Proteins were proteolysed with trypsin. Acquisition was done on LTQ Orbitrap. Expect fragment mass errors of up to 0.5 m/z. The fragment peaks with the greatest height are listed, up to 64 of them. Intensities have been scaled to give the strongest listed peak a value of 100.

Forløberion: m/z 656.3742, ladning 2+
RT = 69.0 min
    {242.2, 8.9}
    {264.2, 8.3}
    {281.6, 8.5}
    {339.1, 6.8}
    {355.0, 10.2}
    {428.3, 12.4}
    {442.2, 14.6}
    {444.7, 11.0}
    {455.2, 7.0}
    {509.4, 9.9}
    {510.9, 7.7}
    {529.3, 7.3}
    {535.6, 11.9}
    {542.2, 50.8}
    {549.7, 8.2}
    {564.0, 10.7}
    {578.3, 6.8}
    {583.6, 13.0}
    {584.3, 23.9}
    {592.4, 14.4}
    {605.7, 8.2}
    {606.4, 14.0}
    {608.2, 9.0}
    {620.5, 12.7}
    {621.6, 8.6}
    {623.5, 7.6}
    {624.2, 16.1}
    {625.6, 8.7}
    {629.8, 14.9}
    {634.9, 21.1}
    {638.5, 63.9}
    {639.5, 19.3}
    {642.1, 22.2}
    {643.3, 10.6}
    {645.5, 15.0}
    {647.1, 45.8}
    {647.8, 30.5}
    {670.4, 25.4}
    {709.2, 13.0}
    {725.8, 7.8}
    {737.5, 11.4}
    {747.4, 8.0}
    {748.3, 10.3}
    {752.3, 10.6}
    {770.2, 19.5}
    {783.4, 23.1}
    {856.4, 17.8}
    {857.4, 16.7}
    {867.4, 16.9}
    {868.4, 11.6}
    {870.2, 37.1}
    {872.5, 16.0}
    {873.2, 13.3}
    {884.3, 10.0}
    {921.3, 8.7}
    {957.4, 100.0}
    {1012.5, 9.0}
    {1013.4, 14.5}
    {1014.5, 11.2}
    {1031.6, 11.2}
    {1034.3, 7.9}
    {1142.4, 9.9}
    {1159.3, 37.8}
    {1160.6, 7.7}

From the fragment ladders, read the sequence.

The 2+ precursor at m/z 656.3742 corresponds to a neutral mass of 1310.734 Da.

The y series is read from the C-terminus and starts from water plus a proton (19.018):
y ion 428.3: +409.3 = a stretch of undetermined residues
y ion 542.2: +113.9 = N
y ion 670.4: +128.2 = K/Q
y ion 783.4: +113.0 = L/I
y ion 870.2: +86.8 = S
y ion 957.4: +87.2 = S
Interval from the last y ion to the full peptide (MH+): 354.3 = a stretch of undetermined residues

Here is the b series, read from the N-terminus and starting from a proton (1.007):
b ion 242.2: +241.2 = a gap that could be K/Q + L/I
b ion 355.0: +112.8 = L/I
b ion 442.2: +87.2 = S
b ion 529.3: +87.1 = S
b ion 642.1: +112.8 = L/I
b ion 770.2: +128.1 = K/Q
b ion 884.3: +114.1 = N
b ion 1031.6: +147.3 = F
b ion 1159.3: +127.7 = K/Q
The whole peptide (MH+ - H2O) lies 134.4 above the last b ion, matching a stretch of undetermined residues

These steps get as far as <241.2>LSSL(K/Q)NF(K/Q)<134.4>, leaving the gaps open. Read L as L or I.

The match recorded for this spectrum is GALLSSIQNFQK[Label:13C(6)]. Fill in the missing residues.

241.2 Da is GAL, whose residues add up to 241.143.
134.4 Da is K[Label:13C(6)], whose residues add up to 134.115.
Calculated mass 1310.729 Da; observed 1310.734 Da.

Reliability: secure, 99%
Annotation:
m/z 242.2: b3
m/z 355.0: b4
m/z 428.3: y3
m/z 442.2: b5
m/z 510.9: b6-H2O
m/z 529.3: b6
m/z 542.2: y4
m/z 592.4: y10²⁺
m/z 624.2: b7-H2O
m/z 642.1: b7
m/z 647.1: precursor-H2O²⁺
m/z 670.4: y5
m/z 752.3: b8-H2O
m/z 770.2: b8
m/z 783.4: y6
m/z 867.4: b9-NH3
m/z 868.4: b9-NH3+i
m/z 870.2: y7
m/z 884.3: b9
m/z 957.4: y8
m/z 1013.4: b10-H2O
m/z 1014.5: b10-H2O+i
m/z 1031.6: b10
m/z 1142.4: b11-NH3
m/z 1159.3: b11